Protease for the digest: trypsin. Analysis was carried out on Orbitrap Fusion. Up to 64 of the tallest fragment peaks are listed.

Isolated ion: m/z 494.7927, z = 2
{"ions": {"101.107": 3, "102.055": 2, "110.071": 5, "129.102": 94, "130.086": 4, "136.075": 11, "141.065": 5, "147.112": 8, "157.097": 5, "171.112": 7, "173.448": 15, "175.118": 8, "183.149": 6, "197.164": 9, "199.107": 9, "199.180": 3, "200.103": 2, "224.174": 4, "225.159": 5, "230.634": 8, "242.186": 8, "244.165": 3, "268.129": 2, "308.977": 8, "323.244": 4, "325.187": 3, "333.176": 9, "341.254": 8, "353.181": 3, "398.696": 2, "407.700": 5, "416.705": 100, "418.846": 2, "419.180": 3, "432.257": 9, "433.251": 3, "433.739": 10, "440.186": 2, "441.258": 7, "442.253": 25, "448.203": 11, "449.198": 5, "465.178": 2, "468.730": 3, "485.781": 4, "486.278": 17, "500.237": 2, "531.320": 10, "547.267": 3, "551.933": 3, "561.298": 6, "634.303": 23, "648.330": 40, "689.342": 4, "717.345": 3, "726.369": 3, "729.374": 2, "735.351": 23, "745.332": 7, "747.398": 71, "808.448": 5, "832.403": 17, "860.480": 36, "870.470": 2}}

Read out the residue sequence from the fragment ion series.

Converting the precursor at m/z 494.7927 (2+) to neutral mass gives 987.571 Da.

y ions: C-terminus first, starting mass water plus a proton (19.018):
y1 175.118: +156.100 = R
y 432.257: +257.139 = a gap, perhaps E + K, or R + T
y 561.298: +129.041 = E
y 648.330: +87.032 = S
y 747.398: +99.068 = V
y 860.480: +113.082 = L/I
The last y ion falls 128.10 short of MH+, which corresponds to K

b series | from N-terminus | start H+ (1.007):
b2 242.186: +241.179 = a gap, perhaps K + L/I
b3 341.254: +99.068 = V

Result: KLVSE{257.139}R, incomplete where a mass is shown. L = Leu or Ile.

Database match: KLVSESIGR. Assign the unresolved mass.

Gap 257.139 -> SIG (257.138)
The whole peptide comes to 987.571 Da, against 987.571 measured.

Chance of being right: 99%
Ion assignments:
175.12: y1
432.26: y4
561.30: y5
648.33: y6
747.40: y7
860.48: y8
242.19: b2
341.25: b3
224.17: b2-H2O
225.16: b2-NH3
323.24: b3-H2O
101.11: a1
486.28: prec-NH3²⁺
102.06: immonium E